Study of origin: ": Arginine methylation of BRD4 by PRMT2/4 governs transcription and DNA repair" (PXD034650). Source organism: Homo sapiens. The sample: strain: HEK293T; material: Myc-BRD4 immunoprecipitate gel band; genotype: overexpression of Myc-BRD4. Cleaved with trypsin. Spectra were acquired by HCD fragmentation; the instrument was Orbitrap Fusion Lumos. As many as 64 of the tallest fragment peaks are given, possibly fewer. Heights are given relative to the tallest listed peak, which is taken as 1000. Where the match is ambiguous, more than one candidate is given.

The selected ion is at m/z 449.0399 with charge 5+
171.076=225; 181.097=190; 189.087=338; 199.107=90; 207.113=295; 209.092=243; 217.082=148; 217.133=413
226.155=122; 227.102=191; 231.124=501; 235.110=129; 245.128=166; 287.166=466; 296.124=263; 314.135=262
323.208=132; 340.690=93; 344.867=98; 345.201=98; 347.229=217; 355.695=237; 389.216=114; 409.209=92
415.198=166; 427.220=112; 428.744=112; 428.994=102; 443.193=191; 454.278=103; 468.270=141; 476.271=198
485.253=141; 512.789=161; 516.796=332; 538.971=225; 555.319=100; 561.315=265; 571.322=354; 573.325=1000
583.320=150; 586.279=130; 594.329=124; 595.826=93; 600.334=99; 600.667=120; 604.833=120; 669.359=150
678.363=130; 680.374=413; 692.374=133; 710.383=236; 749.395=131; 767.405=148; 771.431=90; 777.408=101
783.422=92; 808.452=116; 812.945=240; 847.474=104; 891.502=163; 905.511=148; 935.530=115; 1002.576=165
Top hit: unidentified
Measured neutral mass: 2240.163 Da